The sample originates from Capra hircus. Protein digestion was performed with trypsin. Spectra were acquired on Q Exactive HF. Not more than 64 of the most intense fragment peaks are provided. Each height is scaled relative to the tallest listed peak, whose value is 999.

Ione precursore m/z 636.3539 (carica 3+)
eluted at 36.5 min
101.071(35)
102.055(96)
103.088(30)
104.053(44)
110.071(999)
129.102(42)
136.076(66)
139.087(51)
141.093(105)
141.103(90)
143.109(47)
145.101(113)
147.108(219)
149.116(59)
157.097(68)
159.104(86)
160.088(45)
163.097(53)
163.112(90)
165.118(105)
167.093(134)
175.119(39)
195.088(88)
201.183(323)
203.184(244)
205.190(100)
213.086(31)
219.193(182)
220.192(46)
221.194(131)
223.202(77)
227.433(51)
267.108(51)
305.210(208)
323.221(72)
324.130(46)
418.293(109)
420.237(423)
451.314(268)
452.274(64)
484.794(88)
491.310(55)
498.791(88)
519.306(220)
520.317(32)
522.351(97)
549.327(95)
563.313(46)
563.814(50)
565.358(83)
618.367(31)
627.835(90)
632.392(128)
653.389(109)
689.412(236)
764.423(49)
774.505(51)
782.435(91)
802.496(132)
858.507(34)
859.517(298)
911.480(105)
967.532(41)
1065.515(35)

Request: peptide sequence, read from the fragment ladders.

The neutral mass is 1906.040 Da for the 3+ precursor at m/z 636.3539.

y ions in order from the C-terminus, measured from water plus a proton (19.018):
y1 451.314: +432.296 = K(+304.21)
y2 522.351: +71.037 = A
y3 653.389: +131.038 = M
y4 782.435: +129.046 = E
y5 911.480: +129.045 = E
From the last y ion to the whole peptide (MH+): 995.57 = a gap that this step does not resolve

b ladder from the N-terminus, baseline proton = 1.007:
b1 420.237: +419.230 = D with the terminal +304.21
b2 519.306: +99.069 = V
b3 632.392: +113.086 = L/I
b4 689.412: +57.020 = G
b5 802.496: +113.084 = L/I
b6 859.517: +57.021 = G

Joining the ladders at b 859.517 and y 911.480: 137.06 = H

The matching peptide is [iTRAQ8plex]-DVLGLGHEEMAK[iTRAQ8plex]; 1906.044 Da is its calculated mass. The mass differences alone cannot distinguish L from I.

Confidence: firm
What each peak is: 451.31 -> y1; 522.35 -> y2; 653.39 -> y3; 782.44 -> y4; 911.48 -> y5; 420.24 -> b1; 519.31 -> b2; 632.39 -> b3; 689.41 -> b4; 802.50 -> b5; 859.52 -> b6; 498.79 -> b7++; 563.31 -> b8++; 627.84 -> b9++; 764.42 -> y4-H2O; 491.31 -> a2; 774.51 -> a5; 167.09 -> internal GH-CO; 195.09 -> internal GH; 267.11 -> internal HE; 324.13 -> internal GHE; 102.06 -> imm E; 104.05 -> imm M; 110.07 -> imm H; 305.21 -> intact tag; 563.81 -> b8++ 13C